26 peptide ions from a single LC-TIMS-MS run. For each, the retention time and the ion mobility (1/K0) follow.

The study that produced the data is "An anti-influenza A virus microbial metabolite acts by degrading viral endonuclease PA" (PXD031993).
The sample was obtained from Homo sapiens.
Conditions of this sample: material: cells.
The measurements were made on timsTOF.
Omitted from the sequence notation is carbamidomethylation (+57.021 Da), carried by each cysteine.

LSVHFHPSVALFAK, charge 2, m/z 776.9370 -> 1/K0 1.109, RT 49.5 min
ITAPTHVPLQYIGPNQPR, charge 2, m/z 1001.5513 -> 1/K0 1.184, RT 45.6 min
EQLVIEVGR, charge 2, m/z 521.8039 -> 1/K0 0.872, RT 38.3 min
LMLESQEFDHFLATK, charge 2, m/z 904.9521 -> 1/K0 1.189, RT 63.3 min
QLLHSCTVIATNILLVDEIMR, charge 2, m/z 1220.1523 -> 1/K0 1.343, RT 83.0 min
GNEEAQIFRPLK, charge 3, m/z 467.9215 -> 1/K0 0.790, RT 34.5 min
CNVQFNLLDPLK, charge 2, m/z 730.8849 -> 1/K0 1.017, RT 71.7 min
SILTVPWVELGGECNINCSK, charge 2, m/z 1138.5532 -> 1/K0 1.254, RT 79.5 min
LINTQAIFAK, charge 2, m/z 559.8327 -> 1/K0 0.890, RT 46.0 min
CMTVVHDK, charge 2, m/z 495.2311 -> 1/K0 0.856, RT 7.5 min
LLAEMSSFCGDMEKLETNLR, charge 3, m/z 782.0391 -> 1/K0 1.013, RT 75.0 min
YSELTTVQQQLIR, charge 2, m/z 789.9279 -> 1/K0 1.066, RT 50.3 min
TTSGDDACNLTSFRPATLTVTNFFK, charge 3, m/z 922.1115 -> 1/K0 1.035, RT 76.3 min
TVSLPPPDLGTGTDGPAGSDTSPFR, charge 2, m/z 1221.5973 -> 1/K0 1.279, RT 58.9 min
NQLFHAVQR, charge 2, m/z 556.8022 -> 1/K0 0.916, RT 18.1 min
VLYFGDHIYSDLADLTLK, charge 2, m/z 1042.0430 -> 1/K0 1.266, RT 79.7 min
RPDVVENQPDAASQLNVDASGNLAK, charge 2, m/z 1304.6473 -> 1/K0 1.335, RT 36.3 min
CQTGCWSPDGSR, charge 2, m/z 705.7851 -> 1/K0 0.944, RT 16.2 min
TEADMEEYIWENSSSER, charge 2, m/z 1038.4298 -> 1/K0 1.148, RT 53.7 min
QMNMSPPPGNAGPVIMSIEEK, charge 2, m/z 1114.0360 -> 1/K0 1.245, RT 60.1 min
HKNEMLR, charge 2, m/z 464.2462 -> 1/K0 0.841, RT 6.5 min
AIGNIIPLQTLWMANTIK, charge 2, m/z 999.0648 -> 1/K0 1.188, RT 87.4 min
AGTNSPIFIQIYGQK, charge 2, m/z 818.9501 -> 1/K0 1.074, RT 55.6 min
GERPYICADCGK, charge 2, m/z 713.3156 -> 1/K0 0.991, RT 11.9 min
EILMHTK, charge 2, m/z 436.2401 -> 1/K0 0.815, RT 10.8 min
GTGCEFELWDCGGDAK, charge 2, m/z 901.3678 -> 1/K0 1.067, RT 52.5 min